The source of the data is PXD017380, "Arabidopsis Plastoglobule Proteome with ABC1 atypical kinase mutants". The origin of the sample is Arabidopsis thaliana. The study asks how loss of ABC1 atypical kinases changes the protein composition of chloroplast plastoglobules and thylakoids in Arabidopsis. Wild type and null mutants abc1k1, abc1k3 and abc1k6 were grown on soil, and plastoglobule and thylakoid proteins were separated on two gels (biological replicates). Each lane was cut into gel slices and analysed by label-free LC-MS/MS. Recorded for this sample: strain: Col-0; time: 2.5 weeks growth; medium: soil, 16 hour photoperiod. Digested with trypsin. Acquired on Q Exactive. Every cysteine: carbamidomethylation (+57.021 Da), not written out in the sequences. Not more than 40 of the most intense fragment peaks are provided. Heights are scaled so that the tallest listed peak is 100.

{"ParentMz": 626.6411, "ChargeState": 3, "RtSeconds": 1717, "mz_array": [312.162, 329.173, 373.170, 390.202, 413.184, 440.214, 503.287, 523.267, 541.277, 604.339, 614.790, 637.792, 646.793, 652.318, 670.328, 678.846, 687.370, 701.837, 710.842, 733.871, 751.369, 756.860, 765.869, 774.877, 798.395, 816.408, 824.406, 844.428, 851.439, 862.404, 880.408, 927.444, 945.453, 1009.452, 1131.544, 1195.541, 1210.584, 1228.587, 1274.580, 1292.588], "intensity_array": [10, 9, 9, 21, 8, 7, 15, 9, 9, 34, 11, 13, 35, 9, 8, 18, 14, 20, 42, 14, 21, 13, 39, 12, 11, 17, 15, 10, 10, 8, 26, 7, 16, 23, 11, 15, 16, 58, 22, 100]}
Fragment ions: 312.162: b3-H2O, 373.170: y3-NH3, 390.202: y3, 413.184: PWE internal, 440.214: b4-H2O, 503.287: y4, 541.277: KPWE internal, 604.339: y5, 637.792: b10++, 646.793: y10++, 678.846: y11-CH4SO++, 687.370: y6-CH4SO, 701.837: y11-H2O++, 710.842: y11++, 751.369: y6, 765.869: y12-H2O++, 774.877: y12++, 816.408: y7-CH4SO, 824.406: y13++, 851.439: b7-H2O, 862.404: y7-H2O, 880.408: y7, 945.453: y8-CH4SO, 1009.452: y8, 1131.544: y9-CH4SO, 1195.541: y9, 1210.584: b10-CH4SO, 1228.587: y10-CH4SO, 1274.580: b10, 1292.588: y10
Best candidate: ETVQKPWEEM[+15.9949]TLNEK
Confidence: 0.99
Modifications: oxidation on M10
Chemical formula: C81H128N20O29S
Calculated monoisotopic mass: 1876.8877 Da
Backbone bonds with an ion: 11 of 14
Measured neutral mass: 1876.901 Da
Order not shown by the fragments: E1-T2, N13-K15